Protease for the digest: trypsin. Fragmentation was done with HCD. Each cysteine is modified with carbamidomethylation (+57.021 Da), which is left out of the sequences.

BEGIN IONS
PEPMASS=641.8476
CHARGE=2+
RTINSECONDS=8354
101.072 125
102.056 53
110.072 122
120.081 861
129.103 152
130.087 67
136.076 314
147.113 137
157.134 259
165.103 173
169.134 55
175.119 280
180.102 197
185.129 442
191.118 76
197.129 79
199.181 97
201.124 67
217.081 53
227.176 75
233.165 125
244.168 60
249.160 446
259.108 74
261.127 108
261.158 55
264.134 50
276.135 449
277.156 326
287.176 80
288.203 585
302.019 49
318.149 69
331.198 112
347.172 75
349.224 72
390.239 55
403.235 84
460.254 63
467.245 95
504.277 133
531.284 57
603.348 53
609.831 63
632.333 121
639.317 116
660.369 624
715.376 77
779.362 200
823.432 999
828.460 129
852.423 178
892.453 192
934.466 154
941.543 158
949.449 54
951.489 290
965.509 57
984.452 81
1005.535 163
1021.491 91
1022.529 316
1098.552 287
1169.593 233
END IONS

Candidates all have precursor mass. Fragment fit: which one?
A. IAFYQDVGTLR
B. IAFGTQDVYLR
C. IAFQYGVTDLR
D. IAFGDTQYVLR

C. For the b and y ions, the match counts are 7 for A, 6 for B, 12 for C and 6 for D.

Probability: 90%
Annotated peaks: 175.119 y1; 288.203 y2; 403.235 y3; 504.277 y4; 603.348 y5; 660.369 y6; 823.432 y7; 951.489 y8; 1098.552 y9; 1169.593 y10; 185.129 b2; 460.254 b4; 934.466 y8-NH3; 467.245 y8-H2O 2+; 157.134 a2; 201.124 int(VT); 217.081 int(TD); 276.135 int(FQ); 347.172 int(AFQ); 101.072 immonium Q; 120.081 immonium F; 136.076 immonium Y